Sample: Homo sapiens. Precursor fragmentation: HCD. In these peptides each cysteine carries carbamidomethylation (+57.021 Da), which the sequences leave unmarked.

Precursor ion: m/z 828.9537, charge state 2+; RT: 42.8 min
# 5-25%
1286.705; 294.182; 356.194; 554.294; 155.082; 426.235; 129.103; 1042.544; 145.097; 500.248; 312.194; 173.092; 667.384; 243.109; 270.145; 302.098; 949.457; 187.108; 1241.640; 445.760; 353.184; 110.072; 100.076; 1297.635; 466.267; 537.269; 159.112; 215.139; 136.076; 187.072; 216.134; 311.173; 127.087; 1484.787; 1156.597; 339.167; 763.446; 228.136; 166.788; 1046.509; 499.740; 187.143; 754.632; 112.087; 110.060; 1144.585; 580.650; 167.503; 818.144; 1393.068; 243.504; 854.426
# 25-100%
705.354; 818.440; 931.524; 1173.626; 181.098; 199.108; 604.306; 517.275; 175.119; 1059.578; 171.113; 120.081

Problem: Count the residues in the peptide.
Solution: Peptide length = 16 residues.

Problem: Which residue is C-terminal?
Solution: Arginine, i.e. R.

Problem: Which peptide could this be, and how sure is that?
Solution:
  ATPTLNQLLTSPSSAR (0.99)

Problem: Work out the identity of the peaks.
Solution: 112.09: Imm-R-NH3 | 145.10: a2 | 155.08: b2-H2O | 171.11: int(TP-CO) | 173.09: b2 | 175.12: y1 | 181.10: int(TP-H2O) | 187.14: int(TL-CO) | 199.11: int(TP) | 215.14: int(TL) | 228.14: int(LN) | 243.11: int(NQ) | 270.15: b3 | 294.18: int(PTL-H2O) | 312.19: int(PTL) | 353.18: b4-H2O | 356.19: int(LNQ) | 426.24: int(PTLN) | 466.27: y9++ | 500.25: y5-NH3 | 517.28: y5 | 554.29: int(PTLNQ) | 604.31: y6 | 667.38: int(PTLNQL) | 705.35: y7 | 818.44: y8 | 931.52: y9 | 1059.58: y10 | 1156.60: y11-NH3 | 1173.63: y11 | 1286.71: y12

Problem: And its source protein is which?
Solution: AT-rich interactive domain-containing protein 1A (ARID1A, O14497), residues 291 to 306.

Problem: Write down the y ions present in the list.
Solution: y1, y5, y6, y7, y8, y9, y10, y11 and y12.